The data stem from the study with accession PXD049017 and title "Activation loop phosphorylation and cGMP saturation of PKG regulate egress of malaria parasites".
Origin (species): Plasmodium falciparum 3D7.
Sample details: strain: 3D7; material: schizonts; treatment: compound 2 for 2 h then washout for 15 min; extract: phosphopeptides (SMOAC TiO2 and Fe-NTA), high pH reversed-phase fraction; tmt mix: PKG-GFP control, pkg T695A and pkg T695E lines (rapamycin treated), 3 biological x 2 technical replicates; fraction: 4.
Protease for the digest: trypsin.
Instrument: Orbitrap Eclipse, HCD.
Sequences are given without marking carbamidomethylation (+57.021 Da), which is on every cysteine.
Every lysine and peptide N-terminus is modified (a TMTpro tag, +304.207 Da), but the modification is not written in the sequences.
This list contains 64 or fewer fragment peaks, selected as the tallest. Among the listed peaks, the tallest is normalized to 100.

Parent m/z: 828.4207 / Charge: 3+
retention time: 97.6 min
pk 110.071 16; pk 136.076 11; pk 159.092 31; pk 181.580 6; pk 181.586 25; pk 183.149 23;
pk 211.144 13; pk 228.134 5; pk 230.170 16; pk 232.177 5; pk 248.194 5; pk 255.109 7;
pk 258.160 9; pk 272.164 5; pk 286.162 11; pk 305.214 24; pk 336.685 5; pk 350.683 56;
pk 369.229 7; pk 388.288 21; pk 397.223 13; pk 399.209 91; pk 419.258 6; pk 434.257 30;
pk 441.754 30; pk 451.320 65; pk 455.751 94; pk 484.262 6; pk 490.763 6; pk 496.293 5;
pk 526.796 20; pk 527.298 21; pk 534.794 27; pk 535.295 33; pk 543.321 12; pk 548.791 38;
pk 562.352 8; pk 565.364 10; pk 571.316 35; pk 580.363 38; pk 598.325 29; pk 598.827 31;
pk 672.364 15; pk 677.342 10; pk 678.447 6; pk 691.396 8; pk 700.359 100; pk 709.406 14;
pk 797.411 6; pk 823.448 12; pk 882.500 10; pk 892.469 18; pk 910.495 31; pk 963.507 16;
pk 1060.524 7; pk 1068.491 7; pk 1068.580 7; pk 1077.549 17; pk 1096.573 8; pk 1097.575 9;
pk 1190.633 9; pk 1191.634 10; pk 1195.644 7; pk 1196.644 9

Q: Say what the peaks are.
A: 700.36 is b3; 455.75 is b5^2; 399.21 is b4^2; 451.32 is y1; 350.68 is b3^2; 548.79 is b6^2; 580.36 is y2; 571.32 is b2; 159.09 is immonium W; 910.50 is b5; 598.83 is b7^2+i; 434.26 is b1; 598.33 is b7^2; 305.21 is tag ion; 183.15 is internal PL-CO; 1077.55 is y7-H3PO4; 963.51 is y6-H3PO4; 110.07 is immonium H; 672.36 is a3; 709.41 is y3; 397.22 is internal PLW; 211.14 is internal PL; 823.45 is y4; 543.32 is a2; 286.16 is b2^2; 882.50 is a5; 1191.63 is y8-H3PO4+i; 1097.58 is b6+i; 1196.64 is b7+i; 1190.63 is y8-H3PO4; 1096.57 is b6; 562.35 is y2-H2O; 691.40 is y3-H2O; 1195.64 is b7; 1068.58 is a6; 797.41 is b4; 496.29 is internal PLWV; 228.13 is internal IN

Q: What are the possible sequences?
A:
1. EHEPLWVINAS(ph)NEEK [high, 99%]

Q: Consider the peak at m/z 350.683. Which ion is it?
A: You are looking at b3^2 at m/z 350.683, which corresponds to the first 3 residues (EHE), charge 2+.